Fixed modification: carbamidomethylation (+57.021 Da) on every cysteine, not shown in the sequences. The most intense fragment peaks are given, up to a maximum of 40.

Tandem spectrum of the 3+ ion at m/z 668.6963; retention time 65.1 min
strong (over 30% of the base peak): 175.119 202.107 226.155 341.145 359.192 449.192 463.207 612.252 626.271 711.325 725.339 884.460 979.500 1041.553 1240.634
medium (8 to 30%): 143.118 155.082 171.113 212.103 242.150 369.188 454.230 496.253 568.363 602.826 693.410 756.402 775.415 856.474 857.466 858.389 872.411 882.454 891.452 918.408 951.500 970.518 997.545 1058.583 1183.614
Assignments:
| m/z | ion |
|---|---|
| 775.415 | y16++ |
| 171.113 | b2 |
| 242.150 | b3 |
| 143.118 | a2 |
Leading candidate: AVAAAAGGGGGEATIFDKIISK [low]
Precursor neutral mass: 2003.067 Da

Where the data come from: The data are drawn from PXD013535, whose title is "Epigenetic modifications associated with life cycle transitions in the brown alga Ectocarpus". The origin of the sample is Ectocarpus siliculosus. Sample conditions: strain: Ec32; material: histones from isolated nuclei; extract: acid-extracted histones, SDS-PAGE gel band, protease digest. Proteolytic enzyme: trypsin. MS2 spectra: HCD, acquired on Q Exactive HF-X.